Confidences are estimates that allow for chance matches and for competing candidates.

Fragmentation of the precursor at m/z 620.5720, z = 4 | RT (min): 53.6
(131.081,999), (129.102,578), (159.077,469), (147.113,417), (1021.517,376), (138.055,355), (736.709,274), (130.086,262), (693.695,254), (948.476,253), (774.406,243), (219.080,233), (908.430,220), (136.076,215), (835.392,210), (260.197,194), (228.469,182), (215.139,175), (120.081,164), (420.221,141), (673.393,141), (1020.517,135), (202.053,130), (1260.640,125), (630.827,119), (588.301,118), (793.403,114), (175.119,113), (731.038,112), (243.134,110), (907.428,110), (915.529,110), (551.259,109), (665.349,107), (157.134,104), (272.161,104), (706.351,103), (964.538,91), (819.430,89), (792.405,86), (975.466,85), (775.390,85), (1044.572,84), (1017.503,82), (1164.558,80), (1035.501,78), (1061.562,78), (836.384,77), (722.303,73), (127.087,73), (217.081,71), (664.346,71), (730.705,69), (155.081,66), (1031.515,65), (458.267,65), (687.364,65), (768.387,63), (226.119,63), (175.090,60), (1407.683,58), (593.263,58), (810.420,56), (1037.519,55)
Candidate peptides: {"SALESGRYELLSEENKENGIIK": "90%"}
PTMs: none
Formula: C106H175N29O39
Explained intensity: 50%
Backbone bonds with an ion: 10 of 21
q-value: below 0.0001
Neutral mass: 2478.259 Da
Order not shown by the fragments: S1-A2, S5-L10, S12-E13, N15-K16, E17-I20
Labelled peaks:
129.102  y1-H2O
130.086  y1-NH3
131.081  a2
136.076  Y immonium
147.113  y1
159.077  b2
215.139  LE-CO internal
217.081  ES internal
243.134  LE internal
260.197  y2
272.161  b3
458.267  y8++
630.827  y11++
673.393  y6
687.364  y12++
693.695  y18+++
736.709  y19+++
774.406  y20+++
915.529  y8
1044.572  y9
1260.640  y11
Probably co-isolated: AM[Oxidation]LDQLMGTSR (2+), giving y1 175.119, b2 219.080, y4 420.221, y5 551.259, y6 664.346, y7 792.405, y8 907.428, y9 1020.517

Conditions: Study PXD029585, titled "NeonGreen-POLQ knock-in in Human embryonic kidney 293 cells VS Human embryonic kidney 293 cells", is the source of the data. This one is from Homo sapiens. Sample details: strain: HEK-293T; material: nuclear extract; extract: mNeonGreen-Trap immunoprecipitation. For digestion, trypsin was used. Peptides were fragmented with HCD and the spectra were recorded on Orbitrap Exploris 480.